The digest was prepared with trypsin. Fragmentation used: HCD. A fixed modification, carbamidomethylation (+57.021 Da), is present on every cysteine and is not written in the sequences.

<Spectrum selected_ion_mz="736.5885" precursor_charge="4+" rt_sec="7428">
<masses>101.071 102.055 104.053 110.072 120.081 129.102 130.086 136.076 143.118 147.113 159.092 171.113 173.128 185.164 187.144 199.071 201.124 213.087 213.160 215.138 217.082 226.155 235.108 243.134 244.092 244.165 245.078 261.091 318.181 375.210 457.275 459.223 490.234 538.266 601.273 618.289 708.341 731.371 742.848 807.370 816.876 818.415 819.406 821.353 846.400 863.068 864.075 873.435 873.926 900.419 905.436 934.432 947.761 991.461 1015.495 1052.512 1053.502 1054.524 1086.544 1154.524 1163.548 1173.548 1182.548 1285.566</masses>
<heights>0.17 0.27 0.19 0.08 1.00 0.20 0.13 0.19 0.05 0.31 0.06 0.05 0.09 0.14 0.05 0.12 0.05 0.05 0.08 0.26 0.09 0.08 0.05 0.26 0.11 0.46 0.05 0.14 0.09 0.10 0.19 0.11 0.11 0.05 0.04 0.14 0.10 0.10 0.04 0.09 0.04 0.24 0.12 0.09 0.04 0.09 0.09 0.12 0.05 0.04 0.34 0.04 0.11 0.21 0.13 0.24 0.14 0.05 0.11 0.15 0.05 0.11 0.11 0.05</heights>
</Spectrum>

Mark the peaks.
* 147.113 = y1+
* 244.165 = y2+
* 375.210 = y3+
* 490.234 = y4+
* 618.289 = y5+
* 731.371 = y6+
* 818.415 = y7+
* 905.436 = y8+
* 1052.512 = y9+
* 243.134 = b2+
* 1015.495 = b9+
* 1086.544 = b10+
* 708.341 = b13++
* 1163.548 = b21++
* 129.102 = y1-H2O+
* 130.086 = y1-NH3+
* 226.155 = y2-H2O+
* 601.273 = y5-NH3+
* 742.848 = b14-H2O++
* 807.370 = b15-H2O++
* 1154.524 = b21-H2O++
* 215.138 = a2+
* 143.118 = internal-VA-CO
* 171.113 = internal-VA
* 173.128 = internal-SL-CO
* 199.071 = internal-SE-H2O
* 201.124 = internal-SL
* 217.082 = internal-SE
* 235.108 = internal-FS
* 244.092 = internal-QD
* 245.078 = internal-ED
* 261.091 = internal-EM
* 101.071 = imm Q
* 102.055 = imm E
* 104.053 = imm M
* 120.081 = imm F

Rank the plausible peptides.
LEDSEVRSVASNQSEMEFSSLQDMPK
Confidence: very strong, 99%

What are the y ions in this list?
y1, y2, y3, y4, y5, y6, y7, y8 and y9.

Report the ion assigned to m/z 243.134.
For m/z 243.134, the assignment is b2+: the first 2 residues (LE), charge 1+.